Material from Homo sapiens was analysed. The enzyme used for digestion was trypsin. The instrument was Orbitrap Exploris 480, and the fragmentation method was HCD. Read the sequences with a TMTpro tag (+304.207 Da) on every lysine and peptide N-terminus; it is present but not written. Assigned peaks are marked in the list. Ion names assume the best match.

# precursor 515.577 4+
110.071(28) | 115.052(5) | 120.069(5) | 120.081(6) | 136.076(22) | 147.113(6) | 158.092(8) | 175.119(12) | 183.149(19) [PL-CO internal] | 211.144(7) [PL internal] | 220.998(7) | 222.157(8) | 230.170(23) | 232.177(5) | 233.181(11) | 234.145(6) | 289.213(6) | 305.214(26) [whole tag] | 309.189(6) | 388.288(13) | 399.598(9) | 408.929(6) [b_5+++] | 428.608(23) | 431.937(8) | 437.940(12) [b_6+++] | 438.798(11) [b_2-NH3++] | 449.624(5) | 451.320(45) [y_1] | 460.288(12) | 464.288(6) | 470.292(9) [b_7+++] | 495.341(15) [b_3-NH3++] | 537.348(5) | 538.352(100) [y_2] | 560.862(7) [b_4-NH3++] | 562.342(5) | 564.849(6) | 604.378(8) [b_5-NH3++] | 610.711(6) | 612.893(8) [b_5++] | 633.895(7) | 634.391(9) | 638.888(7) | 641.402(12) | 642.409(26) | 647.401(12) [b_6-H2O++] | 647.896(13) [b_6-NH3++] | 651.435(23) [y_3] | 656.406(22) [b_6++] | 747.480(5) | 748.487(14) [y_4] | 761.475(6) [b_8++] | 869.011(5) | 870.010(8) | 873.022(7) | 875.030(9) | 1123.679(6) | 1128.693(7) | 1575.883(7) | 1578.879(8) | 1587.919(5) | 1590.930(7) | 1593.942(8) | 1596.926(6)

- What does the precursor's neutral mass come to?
  (m/z − 1.00728) × 4 = 2058.279 Da.

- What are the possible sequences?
  RKIMSSPLSK (very strong)

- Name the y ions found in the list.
  y1, y2, y3 and y4.

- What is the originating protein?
  Ribosomal protein uL24-like (RPL26L1, Q9UNX3), residues 27 to 36 (other genes whose proteins hold it: 1).